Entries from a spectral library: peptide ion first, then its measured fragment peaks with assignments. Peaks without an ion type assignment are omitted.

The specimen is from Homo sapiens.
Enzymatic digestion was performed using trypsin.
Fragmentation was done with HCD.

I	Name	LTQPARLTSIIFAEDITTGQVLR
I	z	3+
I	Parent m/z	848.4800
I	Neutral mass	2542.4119
120.081/10% imm(F)
175.119/23% y1
197.129/6% b2-H2O
215.139/5% b2
219.113/7% internal FA
261.159/5% internal IF
288.203/24% y2
316.115/5% internal AED
387.272/20% y3
463.183/17% internal FAED
515.330/24% y4
532.319/5% b10-H2O++
539.333/5% internal PARLT
572.352/85% y5
673.400/56% y6
774.448/100% y7
828.952/8% b15++
881.524/7% b8
887.531/22% y8
968.557/7% b9
1002.560/27% y9
1081.638/23% b10
1131.603/21% y10
1194.721/27% b11
1202.638/11% y11
1341.797/5% b12
1349.708/8% y12
1412.826/5% b13
//
Estimated probability: 99%

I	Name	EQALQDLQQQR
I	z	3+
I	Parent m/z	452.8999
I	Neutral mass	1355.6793
101.071/46% imm(Q)
102.055/20% a1
112.087/12% imm(R-NH3)
157.133/23% internal AL-CO
158.092/23% y1-NH3
175.119/88% y1
185.128/17% internal AL
240.098/100% b2-H2O
244.092/26% internal QD
258.108/20% b2
286.150/19% y2-NH3
303.177/19% y2
311.134/95% b3-H2O
329.146/37% b3
357.175/13% internal LQD
414.209/20% y3-NH3
431.236/53% y3
542.267/49% y4-NH3
559.293/86% y4
672.380/21% y5
//
Estimated probability: 99%